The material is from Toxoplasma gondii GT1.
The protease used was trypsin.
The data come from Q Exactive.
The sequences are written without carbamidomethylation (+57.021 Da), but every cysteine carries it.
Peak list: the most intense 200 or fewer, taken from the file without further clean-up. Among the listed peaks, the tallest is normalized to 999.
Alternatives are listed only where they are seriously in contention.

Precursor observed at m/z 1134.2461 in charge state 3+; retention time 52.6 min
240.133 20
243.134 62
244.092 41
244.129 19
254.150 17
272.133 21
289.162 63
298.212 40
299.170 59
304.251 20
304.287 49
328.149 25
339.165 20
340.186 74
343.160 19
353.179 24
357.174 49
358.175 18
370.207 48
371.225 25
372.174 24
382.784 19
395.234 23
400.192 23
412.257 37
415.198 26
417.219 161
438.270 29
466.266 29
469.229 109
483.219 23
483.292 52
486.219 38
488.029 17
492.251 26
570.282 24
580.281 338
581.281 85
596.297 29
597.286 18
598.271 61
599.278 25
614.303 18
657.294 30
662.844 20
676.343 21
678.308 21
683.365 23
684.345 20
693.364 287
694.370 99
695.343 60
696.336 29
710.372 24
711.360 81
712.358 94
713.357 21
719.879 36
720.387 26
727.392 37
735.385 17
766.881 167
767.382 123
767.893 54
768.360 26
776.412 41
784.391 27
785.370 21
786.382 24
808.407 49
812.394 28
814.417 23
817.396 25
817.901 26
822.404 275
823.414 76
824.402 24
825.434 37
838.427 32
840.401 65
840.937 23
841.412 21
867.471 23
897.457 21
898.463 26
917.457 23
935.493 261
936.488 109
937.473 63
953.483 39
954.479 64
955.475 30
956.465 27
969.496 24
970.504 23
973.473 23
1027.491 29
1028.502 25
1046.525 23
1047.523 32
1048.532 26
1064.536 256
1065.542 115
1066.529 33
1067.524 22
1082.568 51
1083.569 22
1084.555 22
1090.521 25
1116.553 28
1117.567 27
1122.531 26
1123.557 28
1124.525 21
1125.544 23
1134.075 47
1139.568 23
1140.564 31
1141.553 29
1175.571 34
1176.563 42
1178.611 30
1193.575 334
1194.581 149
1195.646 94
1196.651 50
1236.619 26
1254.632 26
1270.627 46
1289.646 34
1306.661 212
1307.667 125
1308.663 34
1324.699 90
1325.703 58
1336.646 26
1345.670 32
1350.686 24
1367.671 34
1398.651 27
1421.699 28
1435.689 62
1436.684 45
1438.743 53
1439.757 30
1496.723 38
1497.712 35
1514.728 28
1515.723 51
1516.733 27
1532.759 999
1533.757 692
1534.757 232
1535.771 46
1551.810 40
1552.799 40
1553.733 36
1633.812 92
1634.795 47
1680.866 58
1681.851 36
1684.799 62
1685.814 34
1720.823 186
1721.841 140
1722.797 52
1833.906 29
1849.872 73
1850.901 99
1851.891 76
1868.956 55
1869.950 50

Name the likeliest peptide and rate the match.
LALNANDIEKIENLESTPELEELELYQNR [99%]

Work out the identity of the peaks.
- y12+, 1532.759
- y12+ M+1, 1533.757
- y4+, 580.281
- y9+, 1193.575
- y5+, 693.364
- y6+, 822.404
- y7+, 935.493
- y8+, 1064.536
- y12+ M+2, 1534.757
- y10+, 1306.661
- y14+, 1720.823
- y12++, 766.881
- y3+, 417.219
- y9+ M+1, 1194.581
- y14+ M+1, 1721.841
- y10+ M+1, 1307.667
- y12++ M+1, 767.382
- y8+ M+1, 1065.542
- PELE internal, 469.229
- y5+ M+1, 694.370
- b11+, 1195.646
- b7+, 712.358
- y13+, 1633.812
- b12+, 1324.699
- y4+ M+1, 581.281
- b13-NH3++, 711.360
- y6+ M+1, 823.414
- PEL internal, 340.186
- y15+, 1849.872
- b9+, 954.479
- y2+, 289.162
- b9-NH3+, 937.473
- y11+, 1435.689
- IE internal, 243.134
- PELEE internal, 598.271
- b7-NH3+, 695.343
- ALN internal, 299.170
- b15+, 1680.866
- b12+ M+1, 1325.703
- b17+, 1868.956
- b13+, 1438.743
- b5+, 483.292
- y12-NH3+, 1515.723
- b10+, 1082.568
- b11+ M+1, 1196.651
- b17+ M+1, 1869.950
- b8-NH3+, 808.407
- IEN internal, 357.174
- ALNA internal, 370.207
- y12+ M+3, 1535.771
- y11+ M+1, 1436.684
- y9-NH3+, 1176.563
- b14++, 776.412
- EN internal, 244.092
- b3+, 298.212
- b14+, 1551.810
- ENLE internal, 486.219
- b8+, 825.434
- b4+, 412.257
- b13++, 719.879
- y10-NH3+, 1289.646
- y10+ M+2, 1308.663
- y9-H2O+, 1175.571
- y8-NH3+, 1047.523
- b24-H2O++, 1345.670
- b13+ M+1, 1439.757
- b9+ M+1, 955.475
- b5-NH3+, 466.266
- b13-NH3+, 1421.699
- y12-H2O+, 1514.728
- y12-NH3+ M+1, 1516.733
- y8-NH3+ M+1, 1048.532
- y13++ M+1, 817.901
- b13++ M+1, 720.387
- y22-NH3++, 1336.646
- IEK internal, 371.225
- PELEE internal M+1, 599.278
- TPE internal, 328.149
- y13++, 817.396
- ELE internal, 372.174
- b15++, 840.937
- y8-H2O+, 1046.525
- y16-NH3++, 973.473
- b4-NH3+, 395.234
- y3-NH3+, 400.192
- b10+ M+1, 1083.569
- b7+ M+1, 713.357
- y5-NH3+, 676.343
- y2-NH3+, 272.133
- b12++, 662.844
- IEN-H2O internal, 339.165
- NDI internal, 343.160
- IEN internal M+1, 358.175
- y9++, 597.286